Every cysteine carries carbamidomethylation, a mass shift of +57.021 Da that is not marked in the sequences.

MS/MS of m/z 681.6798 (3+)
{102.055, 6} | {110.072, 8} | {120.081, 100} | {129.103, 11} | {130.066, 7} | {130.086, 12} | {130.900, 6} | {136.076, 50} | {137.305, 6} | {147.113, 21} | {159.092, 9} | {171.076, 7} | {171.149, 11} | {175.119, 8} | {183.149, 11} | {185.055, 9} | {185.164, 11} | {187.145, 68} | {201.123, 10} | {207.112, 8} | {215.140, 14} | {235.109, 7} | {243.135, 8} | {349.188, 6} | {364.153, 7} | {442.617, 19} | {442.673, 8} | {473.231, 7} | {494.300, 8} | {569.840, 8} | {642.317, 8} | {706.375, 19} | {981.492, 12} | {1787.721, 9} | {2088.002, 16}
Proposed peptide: TIEELTDFLSTSPDSFIK
Confidence: high
PTMs: none | Precursor mass error: +3.9 ppm | Explained intensity: 60% | Bond coverage: 6 of 17 | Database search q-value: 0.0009 | Protein match: Proline--tRNA ligase (proS, A0A0B7H3D2) | Precursor neutral mass: 2042.018 Da | Order not shown by the fragments: T1-I2, L5-L9, S10-S12, P13-D14, S15-I17
Peak assignments: 102.055 -> imm(E), 120.081 -> imm(F), 129.103 -> y1-H2O, 130.086 -> y1-NH3, 147.113 -> y1, 187.145 -> a2, 201.123 -> internal-LS, 207.112 -> internal-SF-CO, 215.140 -> b2, 235.109 -> internal-SF, 243.135 -> internal-IE, 364.153 -> internal-TDF, 473.231 -> b4, 494.300 -> y4, 706.375 -> y6, 981.492 -> y9

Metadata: The peptides come from proteins digested with trypsin. The mass spectrometer used for acquisition was Q Exactive.